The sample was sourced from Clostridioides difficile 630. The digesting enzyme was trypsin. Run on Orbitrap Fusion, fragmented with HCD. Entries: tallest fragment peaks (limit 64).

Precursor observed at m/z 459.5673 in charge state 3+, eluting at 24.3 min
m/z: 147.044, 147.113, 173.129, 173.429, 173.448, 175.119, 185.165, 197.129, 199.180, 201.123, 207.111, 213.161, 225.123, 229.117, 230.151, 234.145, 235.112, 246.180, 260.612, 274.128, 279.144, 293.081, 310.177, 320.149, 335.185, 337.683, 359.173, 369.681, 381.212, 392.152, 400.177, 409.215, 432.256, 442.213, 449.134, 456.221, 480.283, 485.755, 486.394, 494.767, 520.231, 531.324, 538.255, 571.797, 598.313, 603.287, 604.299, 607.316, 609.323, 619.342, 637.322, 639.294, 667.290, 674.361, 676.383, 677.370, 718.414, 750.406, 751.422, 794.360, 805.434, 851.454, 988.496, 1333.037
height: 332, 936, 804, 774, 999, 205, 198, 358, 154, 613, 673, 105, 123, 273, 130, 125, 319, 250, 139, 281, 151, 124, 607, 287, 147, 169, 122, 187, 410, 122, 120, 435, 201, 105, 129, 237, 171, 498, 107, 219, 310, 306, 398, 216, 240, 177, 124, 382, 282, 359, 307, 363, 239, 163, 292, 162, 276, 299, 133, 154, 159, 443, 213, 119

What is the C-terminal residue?
K = lysine.

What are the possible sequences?
YAGPHTLVEM(diox)VK (good, 90%)

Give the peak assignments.
147.113 is y1 | 207.111 is a2 | 246.180 is y2 | 409.215 is y3 | 485.755 is y8-H2O^2+ | 538.255 is y4 | 571.797 is y10^2+ | 598.313 is y11-H2O^2+ | 607.316 is y11^2+ | 637.322 is y5 | 750.406 is y6 | 851.454 is y7

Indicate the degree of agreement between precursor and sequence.
A theoretical m/z of 459.5675 puts the error at -0.4 ppm.

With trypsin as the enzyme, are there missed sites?
Zero.

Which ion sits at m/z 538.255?
mz=538.255; ion=y4; description=the last 4 residues (EMVK), charge 1+

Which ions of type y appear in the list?
y1, y2, y3, y4, y5, y6, y7, y10 and y11.